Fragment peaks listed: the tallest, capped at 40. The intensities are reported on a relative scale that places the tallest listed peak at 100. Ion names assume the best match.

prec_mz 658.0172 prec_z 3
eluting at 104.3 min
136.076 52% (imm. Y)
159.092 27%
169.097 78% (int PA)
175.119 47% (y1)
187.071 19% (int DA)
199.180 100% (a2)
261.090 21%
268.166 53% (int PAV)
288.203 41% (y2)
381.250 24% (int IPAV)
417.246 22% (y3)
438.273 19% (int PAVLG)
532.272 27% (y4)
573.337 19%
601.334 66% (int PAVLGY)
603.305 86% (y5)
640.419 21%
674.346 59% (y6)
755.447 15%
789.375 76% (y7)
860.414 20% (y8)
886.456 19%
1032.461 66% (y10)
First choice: LIPAVLGYLGDADAADEIR
Assignment confidence: 0.99
Elemental formula: C88H142N22O29 | Share of listed intensity explained: 88% | Backbone bonds with an ion: 9 of 18 | Order taken from the database: L1-L9, G10-D11

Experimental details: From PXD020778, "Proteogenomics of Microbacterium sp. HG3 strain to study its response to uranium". Sample species: Microbacterium sp. Sample conditions: strain: HG3. Proteins were subjected to digestion with trypsin. Analysis was carried out on Q Exactive HF.